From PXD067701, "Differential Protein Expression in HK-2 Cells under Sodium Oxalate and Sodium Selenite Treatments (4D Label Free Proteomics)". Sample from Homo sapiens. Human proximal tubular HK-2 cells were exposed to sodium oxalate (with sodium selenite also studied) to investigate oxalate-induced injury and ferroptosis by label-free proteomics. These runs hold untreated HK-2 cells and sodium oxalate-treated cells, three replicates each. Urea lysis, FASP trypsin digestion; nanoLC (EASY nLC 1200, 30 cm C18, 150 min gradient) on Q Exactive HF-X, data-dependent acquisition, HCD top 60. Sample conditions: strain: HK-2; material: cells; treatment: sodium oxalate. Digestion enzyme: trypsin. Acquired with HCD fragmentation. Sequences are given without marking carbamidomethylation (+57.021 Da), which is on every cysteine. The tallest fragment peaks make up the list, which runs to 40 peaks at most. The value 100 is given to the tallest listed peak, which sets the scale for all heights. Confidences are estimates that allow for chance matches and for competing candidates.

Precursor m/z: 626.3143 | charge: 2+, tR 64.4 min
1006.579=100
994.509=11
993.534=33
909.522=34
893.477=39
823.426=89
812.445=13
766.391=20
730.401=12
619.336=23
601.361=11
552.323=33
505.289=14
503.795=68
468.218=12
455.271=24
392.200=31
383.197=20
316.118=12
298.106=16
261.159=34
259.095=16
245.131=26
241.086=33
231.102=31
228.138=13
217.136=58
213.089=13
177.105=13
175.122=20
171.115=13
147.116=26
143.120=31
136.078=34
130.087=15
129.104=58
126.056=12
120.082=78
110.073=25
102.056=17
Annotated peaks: 823.426 y8 | 120.082 imm F | 129.104 y1-H2O | 261.159 y3 | 241.086 b2-H2O | 993.534 y10 | 231.102 a2 | 392.200 y4 | 147.116 y1 | 619.336 y6 | 766.391 y7 | 102.056 a1 | 259.095 b2 | 298.106 b3-H2O | 130.087 y1-NH3 | 505.289 y5 | 228.138 int. GLG | 468.218 b5-H2O | 316.118 b3
ID: EEGLGFNIMGGK
Probability: 99%
PTMs: none
Elemental formula: C54H86N14O18S
Theoretical neutral mass: 1250.5965 Da
Precursor error: +14.0 ppm
Bonds covered: 9 of 11
From protein: Protein lin-7 homolog C (LIN7C, Q9NUP9)
Precursor neutral mass: 1250.614 Da
Termini: one end was not made by the enzyme